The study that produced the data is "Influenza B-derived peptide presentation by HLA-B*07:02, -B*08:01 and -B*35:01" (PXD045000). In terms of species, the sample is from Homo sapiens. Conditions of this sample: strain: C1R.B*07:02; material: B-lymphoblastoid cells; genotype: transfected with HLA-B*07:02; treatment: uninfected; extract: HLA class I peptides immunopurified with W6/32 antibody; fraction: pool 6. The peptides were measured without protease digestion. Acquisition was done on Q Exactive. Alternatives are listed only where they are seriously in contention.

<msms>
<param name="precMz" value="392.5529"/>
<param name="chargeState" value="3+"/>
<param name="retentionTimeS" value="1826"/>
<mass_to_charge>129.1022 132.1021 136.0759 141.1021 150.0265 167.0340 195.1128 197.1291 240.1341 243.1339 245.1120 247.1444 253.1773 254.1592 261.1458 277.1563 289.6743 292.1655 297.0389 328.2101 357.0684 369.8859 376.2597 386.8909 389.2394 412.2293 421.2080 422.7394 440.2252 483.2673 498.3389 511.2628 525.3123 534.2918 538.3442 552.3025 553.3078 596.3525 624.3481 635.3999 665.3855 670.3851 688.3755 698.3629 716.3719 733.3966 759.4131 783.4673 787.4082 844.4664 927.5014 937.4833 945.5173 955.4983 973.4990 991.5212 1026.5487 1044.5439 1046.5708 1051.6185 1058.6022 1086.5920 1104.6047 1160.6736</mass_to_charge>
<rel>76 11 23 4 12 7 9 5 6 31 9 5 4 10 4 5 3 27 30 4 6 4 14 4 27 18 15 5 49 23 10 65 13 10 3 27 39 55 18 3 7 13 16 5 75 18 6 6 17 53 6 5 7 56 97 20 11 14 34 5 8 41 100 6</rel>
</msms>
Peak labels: 132.10 y1 +L; 261.15 y2 +E; 389.24 y3 +K; 552.30 y4 +Y; 665.39 y5 +L; 1104.60 y9; 511.26 b5; 624.35 b6 +L; 787.41 b7 +Y; 1044.54 b9 +KE; 243.13 y2-H2O; 534.29 y4-H2O; 1086.59 y9-H2O; 1026.55 b9-H2O; 141.10 a2; 483.27 a5; 596.35 a6; 759.41 a7; 421.21 int(YKE); 440.23 int(PRGE); 553.31 int(PRGEL); 716.37 int(PRGELY); 136.08 imm Y
Proposed peptide: APRGELYKEL
Estimated probability: 99%
PTMs: none | Calculated mass: 1174.6346 Da | Error: +1.9 ppm | Explained intensity: 51% | Bonds covered: 6 of 9 | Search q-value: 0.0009 | Residues the ladder does not order: P2-E5